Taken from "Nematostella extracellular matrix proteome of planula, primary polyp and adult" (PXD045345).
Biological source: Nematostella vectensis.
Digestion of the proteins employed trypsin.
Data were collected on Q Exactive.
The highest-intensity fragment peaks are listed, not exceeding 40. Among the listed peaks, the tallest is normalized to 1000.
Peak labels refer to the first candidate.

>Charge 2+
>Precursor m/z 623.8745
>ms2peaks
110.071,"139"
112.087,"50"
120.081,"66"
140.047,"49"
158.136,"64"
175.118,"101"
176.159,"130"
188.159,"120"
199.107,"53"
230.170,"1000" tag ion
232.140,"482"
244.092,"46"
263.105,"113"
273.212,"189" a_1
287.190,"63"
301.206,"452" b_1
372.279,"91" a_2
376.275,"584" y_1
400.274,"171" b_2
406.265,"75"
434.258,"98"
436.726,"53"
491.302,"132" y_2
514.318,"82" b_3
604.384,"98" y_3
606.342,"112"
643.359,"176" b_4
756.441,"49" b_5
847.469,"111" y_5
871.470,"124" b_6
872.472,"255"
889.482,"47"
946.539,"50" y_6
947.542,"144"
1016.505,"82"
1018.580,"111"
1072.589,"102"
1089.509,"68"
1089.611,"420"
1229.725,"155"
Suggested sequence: [TMT6plex]-AVNEIDK[TMT6plex]
Certainty: 0.55
Alternatives: [TMT6plex]-AVNELDK[TMT6plex] 0.40
The sequence fits with Ile and with Leu.
Precursor neutral mass: 1245.734 Da